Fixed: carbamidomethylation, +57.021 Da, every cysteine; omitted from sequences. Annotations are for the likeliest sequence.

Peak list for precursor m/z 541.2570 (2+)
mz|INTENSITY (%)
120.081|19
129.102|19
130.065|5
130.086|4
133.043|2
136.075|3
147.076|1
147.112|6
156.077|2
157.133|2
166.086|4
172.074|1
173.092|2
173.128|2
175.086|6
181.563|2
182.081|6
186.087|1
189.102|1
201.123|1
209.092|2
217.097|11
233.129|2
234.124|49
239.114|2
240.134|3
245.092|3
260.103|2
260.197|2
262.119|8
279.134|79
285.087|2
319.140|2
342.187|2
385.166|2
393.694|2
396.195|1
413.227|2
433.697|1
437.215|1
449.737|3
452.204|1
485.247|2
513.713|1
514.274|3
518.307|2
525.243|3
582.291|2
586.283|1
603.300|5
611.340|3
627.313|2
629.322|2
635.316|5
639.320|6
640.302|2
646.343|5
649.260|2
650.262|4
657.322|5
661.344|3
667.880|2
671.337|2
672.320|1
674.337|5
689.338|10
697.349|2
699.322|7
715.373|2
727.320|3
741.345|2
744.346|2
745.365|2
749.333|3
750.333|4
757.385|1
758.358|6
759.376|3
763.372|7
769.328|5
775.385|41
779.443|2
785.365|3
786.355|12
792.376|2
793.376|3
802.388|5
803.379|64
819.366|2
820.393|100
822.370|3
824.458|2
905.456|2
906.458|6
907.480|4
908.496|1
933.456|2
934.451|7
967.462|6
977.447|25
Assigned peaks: 120.081 immonium F; 136.075 immonium Y; 182.081 y1; 186.087 int(GQ); 234.124 a2; 245.092 b2-NH3; 262.119 b2; 279.134 y2; 319.140 b3; 342.187 int(GQR); 413.227 int(GQRA); 485.247 int(QRAE); 603.300 b5; 635.316 y5; 646.343 a6; 674.337 b6; 745.365 y6-H2O; 763.372 y6; 775.385 a7; 785.365 b7-H2O; 786.355 b7-NH3; 802.388 y7-H2O; 803.379 b7; 820.393 y7; 967.462 y8
Candidates:
* NFGQRAEPY, probability 0.99
Mods: none
Elemental formula: C48H68N14O15
Calculated mass: 1080.4989 Da
Precursor mass error: +0.5 ppm
Bonds covered: 8 of 8
From protein: Heterogeneous nuclear ribonucleoprotein U-like protein 1 (HNRNPUL1, Q9BUJ2)
Location: 382-390
Protein's organism: Homo sapiens
Order not fixed by the main ion series: none

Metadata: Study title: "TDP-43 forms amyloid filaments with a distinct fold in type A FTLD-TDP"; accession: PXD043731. organism=Homo sapiens. The proteins were cleaved with chymotrypsin. The peptide ions were fragmented by HCD; the mass spectrometer was Orbitrap Eclipse.